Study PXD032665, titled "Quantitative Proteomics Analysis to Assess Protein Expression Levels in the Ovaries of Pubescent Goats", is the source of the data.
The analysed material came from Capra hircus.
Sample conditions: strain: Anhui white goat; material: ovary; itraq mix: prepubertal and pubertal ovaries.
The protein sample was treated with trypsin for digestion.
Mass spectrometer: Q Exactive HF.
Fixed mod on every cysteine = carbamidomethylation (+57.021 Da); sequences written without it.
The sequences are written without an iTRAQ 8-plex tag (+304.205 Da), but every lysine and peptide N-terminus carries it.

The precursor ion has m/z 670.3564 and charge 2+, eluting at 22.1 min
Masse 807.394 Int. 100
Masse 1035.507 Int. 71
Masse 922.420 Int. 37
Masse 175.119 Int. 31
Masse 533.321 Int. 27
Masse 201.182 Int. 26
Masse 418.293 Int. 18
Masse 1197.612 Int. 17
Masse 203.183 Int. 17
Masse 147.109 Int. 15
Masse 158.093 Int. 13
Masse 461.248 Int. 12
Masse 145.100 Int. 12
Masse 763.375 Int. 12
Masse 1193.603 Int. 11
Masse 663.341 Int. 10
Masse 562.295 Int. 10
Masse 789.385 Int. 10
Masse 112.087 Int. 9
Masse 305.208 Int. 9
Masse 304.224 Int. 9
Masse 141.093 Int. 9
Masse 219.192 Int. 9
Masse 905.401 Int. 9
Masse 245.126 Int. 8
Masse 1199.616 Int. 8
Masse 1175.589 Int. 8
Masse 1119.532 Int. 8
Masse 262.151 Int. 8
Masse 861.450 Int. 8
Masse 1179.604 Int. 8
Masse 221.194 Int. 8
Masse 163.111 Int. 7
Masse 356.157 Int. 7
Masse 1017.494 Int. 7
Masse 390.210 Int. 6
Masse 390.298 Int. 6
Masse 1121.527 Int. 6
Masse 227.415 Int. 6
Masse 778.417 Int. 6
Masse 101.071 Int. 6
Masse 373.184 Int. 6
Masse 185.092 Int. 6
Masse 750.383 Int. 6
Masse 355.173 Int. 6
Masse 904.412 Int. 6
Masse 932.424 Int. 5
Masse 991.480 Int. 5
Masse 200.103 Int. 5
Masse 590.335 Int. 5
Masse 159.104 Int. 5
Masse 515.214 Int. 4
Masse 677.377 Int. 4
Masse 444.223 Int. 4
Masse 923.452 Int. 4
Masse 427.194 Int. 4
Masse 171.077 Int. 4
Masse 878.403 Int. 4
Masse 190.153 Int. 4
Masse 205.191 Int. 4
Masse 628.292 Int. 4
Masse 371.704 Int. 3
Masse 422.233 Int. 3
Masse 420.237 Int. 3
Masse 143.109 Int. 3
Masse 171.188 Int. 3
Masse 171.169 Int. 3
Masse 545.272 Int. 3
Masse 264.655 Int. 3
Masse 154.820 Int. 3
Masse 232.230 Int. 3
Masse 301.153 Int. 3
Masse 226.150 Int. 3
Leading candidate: LDGSTTAQSR [0.99]
Mods: only the fixed ones
Molecular formula: C47[13C]7H94N17[15N]O21
Calculated monoisotopic mass: 1338.7046 Da
Explained intensity: 50%
Cleavages seen: 9 of 9
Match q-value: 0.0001
Taxon: Capra hircus
Residues whose order the peaks leave open: none
Annotated peaks: 807.39 = y8 | 922.42 = y9 | 175.12 = y1 | 533.32 = b2 | 418.29 = b1 | 158.09 = y1-NH3 | 461.25 = y4 | 663.34 = y6 | 562.30 = y5 | 789.39 = y8-H2O | 112.09 = immonium R-NH3 | 905.40 = y9-NH3 | 245.13 = y2-NH3 | 262.15 = y2 | 861.45 = b6-H2O | 390.21 = y3 | 390.30 = a1 | 778.42 = b5 | 101.07 = immonium Q | 373.18 = y3-NH3 | 750.38 = y7 | 904.41 = y9-H2O | 200.10 = internal-AQ | 590.34 = b3 | 677.38 = b4 | 444.22 = y4-NH3 | 545.27 = y5-NH3 | 301.15 = internal-TAQ